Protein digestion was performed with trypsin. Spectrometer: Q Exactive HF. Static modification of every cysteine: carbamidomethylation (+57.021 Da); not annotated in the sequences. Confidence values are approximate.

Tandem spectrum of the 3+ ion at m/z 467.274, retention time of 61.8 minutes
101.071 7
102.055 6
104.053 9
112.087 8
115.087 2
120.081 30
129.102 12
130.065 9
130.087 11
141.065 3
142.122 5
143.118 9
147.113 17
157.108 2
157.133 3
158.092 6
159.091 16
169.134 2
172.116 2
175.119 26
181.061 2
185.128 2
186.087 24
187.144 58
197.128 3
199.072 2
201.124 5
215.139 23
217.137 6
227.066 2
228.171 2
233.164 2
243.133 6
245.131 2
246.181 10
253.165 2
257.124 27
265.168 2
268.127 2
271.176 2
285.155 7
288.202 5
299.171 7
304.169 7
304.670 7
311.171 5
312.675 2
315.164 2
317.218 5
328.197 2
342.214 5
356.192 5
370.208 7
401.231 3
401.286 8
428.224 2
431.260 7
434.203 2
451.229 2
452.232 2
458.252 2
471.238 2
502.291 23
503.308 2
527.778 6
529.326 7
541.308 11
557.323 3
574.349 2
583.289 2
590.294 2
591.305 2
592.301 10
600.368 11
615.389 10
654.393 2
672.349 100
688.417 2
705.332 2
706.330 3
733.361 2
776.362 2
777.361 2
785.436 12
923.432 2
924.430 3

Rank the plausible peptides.
1. MLRGVDILANAVK (confidence 99%)

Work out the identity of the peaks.
- 147.113: y_1
- 246.181: y_2
- 317.218: y_3
- 431.260: y_4
- 502.291: y_5
- 615.389: y_6
- 245.131: b_2
- 401.231: b_3
- 201.124: b_3^2+
- 458.252: b_4
- 557.323: b_5
- 672.349: b_6
- 785.436: b_7
- 129.102: y_1-H2O
- 130.087: y_1-NH3
- 228.171: y_2-H2O
- 217.137: a_2
- 529.326: a_5
- 257.124: int. ANA
- 285.155: int. NAV
- 299.171: int. LAN
- 356.192: int. ANAV
- 370.208: int. LANA
- 428.224: int. RGVD
- 104.053: M immonium
- 112.087: R-NH3 immonium

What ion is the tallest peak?
Assignment for m/z 672.349: b_6, i.e. the first 6 residues (MLRGVD), charge 1+.

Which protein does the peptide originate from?
Chaperonin GroEL (groEL, A0A1I7MYD5, Hyphomicrobium facile), residues 16 to 28 (other genes whose proteins hold it: 1).